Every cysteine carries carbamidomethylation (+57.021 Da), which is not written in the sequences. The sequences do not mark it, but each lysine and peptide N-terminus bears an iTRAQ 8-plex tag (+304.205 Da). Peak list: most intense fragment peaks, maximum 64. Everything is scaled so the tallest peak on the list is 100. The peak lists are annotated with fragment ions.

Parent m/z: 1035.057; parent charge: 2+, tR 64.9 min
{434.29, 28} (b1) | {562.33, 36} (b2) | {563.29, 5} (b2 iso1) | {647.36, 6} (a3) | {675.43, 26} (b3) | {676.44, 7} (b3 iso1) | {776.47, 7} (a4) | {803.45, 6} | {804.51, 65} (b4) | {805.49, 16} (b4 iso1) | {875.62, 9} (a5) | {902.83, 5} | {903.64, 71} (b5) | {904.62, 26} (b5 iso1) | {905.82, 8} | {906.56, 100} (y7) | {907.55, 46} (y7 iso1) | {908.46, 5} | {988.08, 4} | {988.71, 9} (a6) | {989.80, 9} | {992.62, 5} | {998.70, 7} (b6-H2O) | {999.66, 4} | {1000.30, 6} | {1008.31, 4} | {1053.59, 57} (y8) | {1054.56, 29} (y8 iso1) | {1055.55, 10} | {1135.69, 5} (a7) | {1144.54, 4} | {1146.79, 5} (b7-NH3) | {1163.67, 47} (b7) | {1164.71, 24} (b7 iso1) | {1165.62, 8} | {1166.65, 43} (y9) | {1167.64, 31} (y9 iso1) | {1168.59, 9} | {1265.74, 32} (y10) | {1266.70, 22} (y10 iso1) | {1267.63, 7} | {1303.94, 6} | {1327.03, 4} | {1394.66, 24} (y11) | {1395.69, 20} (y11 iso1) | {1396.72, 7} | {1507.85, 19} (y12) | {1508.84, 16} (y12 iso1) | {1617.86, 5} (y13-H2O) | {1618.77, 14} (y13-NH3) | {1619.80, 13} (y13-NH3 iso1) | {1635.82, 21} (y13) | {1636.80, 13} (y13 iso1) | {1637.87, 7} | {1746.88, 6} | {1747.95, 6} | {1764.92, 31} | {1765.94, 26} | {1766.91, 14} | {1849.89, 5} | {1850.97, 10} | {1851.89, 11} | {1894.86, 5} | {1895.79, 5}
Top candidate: EQLEVLFPFCVVER
Confidence in the match: near certain
PTMs: only the fixed ones
Formula: C88[13C]7H149N22[15N]O26S
Calculated monoisotopic mass: 2068.0970 Da
Explained intensity: 79%
Cleavages seen: 7 of 13
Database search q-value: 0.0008
From protein: Protein RIC1 homolog (Ric1, A0ABK0L4L7)
Measured neutral mass: 2068.099 Da
Stretches of unproven order: P8-R14

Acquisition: Biological source: Rattus rattus. Proteins were subjected to digestion with trypsin. Instrument: LTQ Orbitrap Velos; fragmentation: CID. MS2 resolution: low (0.5 m/z tolerance).